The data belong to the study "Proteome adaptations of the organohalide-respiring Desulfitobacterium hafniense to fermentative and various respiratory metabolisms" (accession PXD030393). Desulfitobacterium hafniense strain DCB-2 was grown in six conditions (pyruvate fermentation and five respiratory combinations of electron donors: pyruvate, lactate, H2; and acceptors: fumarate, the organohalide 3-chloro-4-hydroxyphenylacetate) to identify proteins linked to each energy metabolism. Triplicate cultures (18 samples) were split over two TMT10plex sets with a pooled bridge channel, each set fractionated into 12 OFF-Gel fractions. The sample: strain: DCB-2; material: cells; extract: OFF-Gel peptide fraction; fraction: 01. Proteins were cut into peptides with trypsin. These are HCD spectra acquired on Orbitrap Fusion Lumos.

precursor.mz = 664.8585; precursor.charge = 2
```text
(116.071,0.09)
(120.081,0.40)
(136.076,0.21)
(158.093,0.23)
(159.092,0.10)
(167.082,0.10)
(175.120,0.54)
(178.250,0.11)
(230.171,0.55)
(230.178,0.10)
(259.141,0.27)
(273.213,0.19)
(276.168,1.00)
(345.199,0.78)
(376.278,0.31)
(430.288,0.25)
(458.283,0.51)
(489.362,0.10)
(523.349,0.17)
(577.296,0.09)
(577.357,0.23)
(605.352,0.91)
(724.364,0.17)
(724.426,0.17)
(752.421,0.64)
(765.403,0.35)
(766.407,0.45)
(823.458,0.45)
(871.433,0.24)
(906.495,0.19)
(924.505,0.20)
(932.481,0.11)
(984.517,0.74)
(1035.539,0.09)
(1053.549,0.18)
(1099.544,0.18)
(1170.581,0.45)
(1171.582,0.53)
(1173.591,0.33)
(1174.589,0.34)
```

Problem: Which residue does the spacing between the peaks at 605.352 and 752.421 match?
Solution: The separation is 147.069, consistent with phenylalanine (F) at residue mass 147.068.

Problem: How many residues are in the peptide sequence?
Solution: Length: 9 residues.

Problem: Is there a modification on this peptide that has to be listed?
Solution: Yes. Modification(s): a TMT 6/10/11-plex tag on the N-terminus.

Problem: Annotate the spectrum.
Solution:
* 276.168 = y2
* 605.352 = b3
* 345.199 = b1
* 984.517 = y8
* 752.421 = b4
* 230.171 = cleaved tag
* 175.120 = y1
* 458.283 = b2
* 823.458 = b5
* 120.081 = imm(F)
* 259.141 = y2-NH3
* 430.288 = a2
* 871.433 = y7
* 577.357 = a3
* 158.093 = y1-NH3
* 924.505 = b6
* 906.495 = b6-H2O
* 1053.549 = b7
* 724.426 = a4
* 724.364 = y6
* 577.296 = y5
* 1035.539 = b7-H2O

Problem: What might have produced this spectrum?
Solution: (tmt)-DLFFATETR (prob. 0.99)